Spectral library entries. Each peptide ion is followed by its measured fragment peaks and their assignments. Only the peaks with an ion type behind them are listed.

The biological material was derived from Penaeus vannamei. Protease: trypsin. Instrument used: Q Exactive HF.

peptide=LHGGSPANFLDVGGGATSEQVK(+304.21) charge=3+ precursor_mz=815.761
101.071 5 imm Q
110.071 31 imm H
172.072 5 internal GGG
243.109 6 internal GGGA
251.150 21 b2
283.139 6 internal PAN
367.681 7 b8^2
376.188 9 internal FLD
434.207 6 b5-H2O
441.218 13 b9^2
451.315 100 y1
452.224 14 b5
546.764 5 b11-NH3^2
550.384 37 y2
555.271 9 b11^2
620.311 12 b7
658.318 9 internal PANFLD
661.420 14 y3-NH3
678.442 16 y3
734.357 33 b8
807.488 18 y4
881.428 23 b9
894.526 18 y5
994.509 10 b10
995.556 17 y6
1109.533 22 b11
1180.630 8 y9
1208.606 10 b12
1237.666 14 y10
Conf.: very strong, 99%

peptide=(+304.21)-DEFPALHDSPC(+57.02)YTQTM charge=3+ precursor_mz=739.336
101.071 21 imm Q
102.055 15 imm E
104.053 17 imm M
110.071 79 imm H
133.043 17 imm C(cam)
136.075 100 imm Y
150.058 58 y1
157.096 19 internal SP-CO
169.097 7 internal PA
185.092 9 internal SP
212.103 19 internal TQ-H2O
230.115 20 internal TQ
233.094 10 y2-H2O
251.105 60 y2
258.089 23 internal PC(+57.02)
345.124 7 internal SPC(+57.02)
361.153 13 y3-H2O
419.241 7 internal PALH
420.236 37 b1
421.156 7 internal PC(+57.02)Y
521.287 7 a2
549.281 37 b2
557.795 12 b7^2
615.308 42 b8^2
649.817 12 b9-H2O^2
658.822 57 b9^2
668.353 13 a3
696.347 46 b3
707.349 11 b10^2
775.390 10 b4-H2O
787.367 35 b11^2
864.439 29 b5
910.414 15 b13-H2O^2
949.525 8 a6
977.519 39 b6
1114.576 8 b7
1229.598 7 b8
1230.600 8 b8 iso1
1316.644 8 b9
Conf.: very strong, 99%

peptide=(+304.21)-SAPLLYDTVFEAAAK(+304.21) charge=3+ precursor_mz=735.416
102.055 5 imm E
136.076 75 imm Y
348.154 11 internal FEA
362.134 37 internal YDT-H2O
380.144 10 internal YDT
392.180 5 internal LYD
392.238 11 b1
445.268 9 b2-H2O
451.313 100 y1
463.277 40 b2
522.351 57 y2
593.393 38 y3
602.317 7 internal PLLYD
645.422 7 a4
664.425 34 y4
673.415 55 b4
758.508 6 a5
786.501 87 b5
793.468 13 y5
940.536 23 y6
949.563 13 b6
1064.589 18 b7
1147.636 26 b8-H2O
1264.705 9 b9
Conf.: very strong, 99%

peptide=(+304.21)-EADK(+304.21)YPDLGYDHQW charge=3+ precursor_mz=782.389
101.071 12 imm Q
102.055 5 imm E
110.071 100 imm H
136.076 34 imm Y
159.091 9 imm W
315.144 39 y2-H2O
316.125 22 y2-NH3
333.155 12 y2
434.249 31 b1
470.213 13 y3
505.286 6 b2
526.807 24 b4^2
585.243 5 y4
608.338 39 b5^2
620.313 34 b3
661.277 7 internal PDLGYD
705.363 5 b7-H2O^2
714.376 55 b7^2
770.917 6 b8^2
776.711 13 prec-NH3^3
799.437 11 b9^2
854.909 6 y11-NH3^2
863.420 6 y11^2
880.964 6 b10^2
918.408 8 y7
938.478 49 b11^2
1130.488 8 y9
Conf.: very strong, 99%